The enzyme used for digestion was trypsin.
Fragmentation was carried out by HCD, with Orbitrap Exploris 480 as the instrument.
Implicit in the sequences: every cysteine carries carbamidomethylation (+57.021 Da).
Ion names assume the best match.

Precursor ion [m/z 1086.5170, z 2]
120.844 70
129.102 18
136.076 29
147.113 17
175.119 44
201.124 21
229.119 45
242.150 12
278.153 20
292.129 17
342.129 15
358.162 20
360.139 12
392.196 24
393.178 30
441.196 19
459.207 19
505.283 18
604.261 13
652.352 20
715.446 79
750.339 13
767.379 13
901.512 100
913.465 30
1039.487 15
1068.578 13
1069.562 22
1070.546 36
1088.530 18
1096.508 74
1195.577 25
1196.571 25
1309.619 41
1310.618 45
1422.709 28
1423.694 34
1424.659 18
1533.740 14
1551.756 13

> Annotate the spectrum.
147.113 = y1, 278.153 = y2, 392.196 = y3, 505.283 = y4, 652.352 = y5, 767.379 = y6, 1039.487 = y9, 1096.508 = y10, 1195.577 = y11, 1309.619 = y12, 1422.709 = y13, 229.119 = b2, 358.162 = b3, 459.207 = b4, 129.102 = y1-18, 1533.740 = y14-17, 441.196 = b4-18, 604.261 = b5-18, 201.124 = a2, 242.150 = int. QL, 292.129 = int. YQ, 342.129 = int. EET-18, 360.139 = int. EET, 393.178 = int. TYQ, 136.076 = Y immonium, 1196.571 = y11 iso1, 1310.618 = y12 iso1

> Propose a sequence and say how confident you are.
VEETYQLNVGGNTDFLNMK (prob. 99%)

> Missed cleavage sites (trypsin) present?
No, none.

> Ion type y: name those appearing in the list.
y1, y2, y3, y4, y5, y6, y9, y10, y11, y12 and y13.

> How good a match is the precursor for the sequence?
From the calculated m/z, 1086.5175, an error of -0.5 ppm follows.